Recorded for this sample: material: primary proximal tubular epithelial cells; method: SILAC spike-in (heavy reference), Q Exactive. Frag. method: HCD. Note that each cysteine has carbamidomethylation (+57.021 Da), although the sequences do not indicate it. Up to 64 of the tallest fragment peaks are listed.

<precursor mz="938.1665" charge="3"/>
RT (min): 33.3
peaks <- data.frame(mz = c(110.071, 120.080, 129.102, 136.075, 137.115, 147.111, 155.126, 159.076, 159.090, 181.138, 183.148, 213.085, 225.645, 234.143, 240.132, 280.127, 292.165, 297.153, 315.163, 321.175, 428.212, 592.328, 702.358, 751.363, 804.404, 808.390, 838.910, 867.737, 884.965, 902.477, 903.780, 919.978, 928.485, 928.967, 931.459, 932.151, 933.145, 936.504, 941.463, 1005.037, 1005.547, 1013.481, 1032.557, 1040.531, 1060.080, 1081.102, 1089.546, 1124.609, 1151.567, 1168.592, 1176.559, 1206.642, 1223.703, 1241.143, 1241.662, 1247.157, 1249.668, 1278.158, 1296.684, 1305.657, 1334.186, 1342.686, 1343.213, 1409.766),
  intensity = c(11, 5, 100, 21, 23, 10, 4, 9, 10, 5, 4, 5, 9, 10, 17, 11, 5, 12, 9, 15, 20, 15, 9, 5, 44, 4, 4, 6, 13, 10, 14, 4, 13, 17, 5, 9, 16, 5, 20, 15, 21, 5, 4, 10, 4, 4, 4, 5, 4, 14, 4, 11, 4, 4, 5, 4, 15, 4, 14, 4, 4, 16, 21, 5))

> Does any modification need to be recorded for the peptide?
Yes. Modification entry: carbamylation on the N-terminus.

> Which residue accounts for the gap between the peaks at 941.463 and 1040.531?
The spacing of 99.068 matches valine (V), whose residue mass is 99.068.

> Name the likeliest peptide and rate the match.
(carb)-KESYSIYVYKVLKQVHPDTGISSK
P(correct): 0.98

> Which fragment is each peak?
110.071: immonium H
129.102: y(1)-H2O
136.075: immonium Y
147.111: y(1)
234.143: y(2)
321.175: y(3)
592.328: y(6)
702.358: b(11)++
751.363: b(6)
804.404: y(8)
932.151: precursor-H2O+++
936.504: b(15)++
941.463: y(9)
1005.037: b(16)++
1005.547: b(16)++ M+1
1013.481: b(8)
1040.531: y(10)
1151.567: y(11)-NH3
1168.592: y(11)
1176.559: b(9)
1296.684: y(12)
1409.766: y(13)

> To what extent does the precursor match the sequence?
The expected m/z is 938.1675, making the error -1.1 ppm.

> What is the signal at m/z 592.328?
m/z 592.328 represents y(6), namely the last 6 residues (TGISSK), charge 1+.

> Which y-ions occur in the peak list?
y1, y2, y3, y6, y8, y9, y10, y11, y12 and y13.